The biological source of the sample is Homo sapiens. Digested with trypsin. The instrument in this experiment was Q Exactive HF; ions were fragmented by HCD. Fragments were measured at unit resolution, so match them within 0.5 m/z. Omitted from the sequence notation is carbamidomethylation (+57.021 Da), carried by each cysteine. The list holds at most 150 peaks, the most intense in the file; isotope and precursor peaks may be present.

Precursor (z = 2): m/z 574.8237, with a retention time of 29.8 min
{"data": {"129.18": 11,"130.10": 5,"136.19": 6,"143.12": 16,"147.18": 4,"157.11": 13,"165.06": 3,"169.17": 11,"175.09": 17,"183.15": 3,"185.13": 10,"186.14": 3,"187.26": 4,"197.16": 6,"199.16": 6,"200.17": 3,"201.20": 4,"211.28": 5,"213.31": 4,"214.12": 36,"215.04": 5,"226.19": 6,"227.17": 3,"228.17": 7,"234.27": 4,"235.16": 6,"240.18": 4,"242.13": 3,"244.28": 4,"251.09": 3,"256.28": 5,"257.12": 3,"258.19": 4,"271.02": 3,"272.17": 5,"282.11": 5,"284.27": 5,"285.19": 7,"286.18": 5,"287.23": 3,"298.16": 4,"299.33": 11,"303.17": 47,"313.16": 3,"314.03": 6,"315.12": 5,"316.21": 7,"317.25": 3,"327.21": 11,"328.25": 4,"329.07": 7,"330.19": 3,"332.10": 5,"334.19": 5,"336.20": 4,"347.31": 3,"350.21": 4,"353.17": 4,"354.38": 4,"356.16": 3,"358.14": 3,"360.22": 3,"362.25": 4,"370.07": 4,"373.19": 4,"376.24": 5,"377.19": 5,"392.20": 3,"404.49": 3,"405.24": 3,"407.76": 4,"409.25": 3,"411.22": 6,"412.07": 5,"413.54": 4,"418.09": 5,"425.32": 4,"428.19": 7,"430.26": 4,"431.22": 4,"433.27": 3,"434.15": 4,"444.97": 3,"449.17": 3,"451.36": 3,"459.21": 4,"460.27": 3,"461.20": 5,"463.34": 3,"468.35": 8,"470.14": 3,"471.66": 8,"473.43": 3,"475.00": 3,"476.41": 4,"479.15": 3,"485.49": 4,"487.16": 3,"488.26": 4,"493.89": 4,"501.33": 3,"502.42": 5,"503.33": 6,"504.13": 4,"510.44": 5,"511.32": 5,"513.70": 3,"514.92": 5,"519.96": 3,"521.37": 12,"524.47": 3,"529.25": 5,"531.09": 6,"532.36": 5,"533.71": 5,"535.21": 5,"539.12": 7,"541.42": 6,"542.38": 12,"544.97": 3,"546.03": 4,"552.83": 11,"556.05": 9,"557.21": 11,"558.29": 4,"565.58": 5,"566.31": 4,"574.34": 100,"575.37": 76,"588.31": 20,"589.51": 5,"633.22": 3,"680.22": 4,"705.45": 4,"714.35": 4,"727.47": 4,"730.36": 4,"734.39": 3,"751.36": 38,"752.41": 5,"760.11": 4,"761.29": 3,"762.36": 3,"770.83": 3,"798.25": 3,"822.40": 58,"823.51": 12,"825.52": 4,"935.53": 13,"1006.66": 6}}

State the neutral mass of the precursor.
It is 1147.633 Da, since (m/z − 1.00728) × 2 gives that value.

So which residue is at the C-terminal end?
R (arginine).

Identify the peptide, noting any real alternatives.
1) AAAIAYGLDKR (99%)

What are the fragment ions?
136.19,immonium Y
143.12,b2
157.11,y1-H2O
175.09,y1
214.12,b3
285.19,y2-H2O
303.17,y2
327.21,b4
376.24,y6^2+
418.09,y3
468.35,y8^2+
588.31,y5
734.39,y6-NH3
751.36,y6
752.41,y6 isotope
822.40,y7
823.51,y7 isotope
935.53,y8
1006.66,y9

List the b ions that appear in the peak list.
b2, b3 and b4.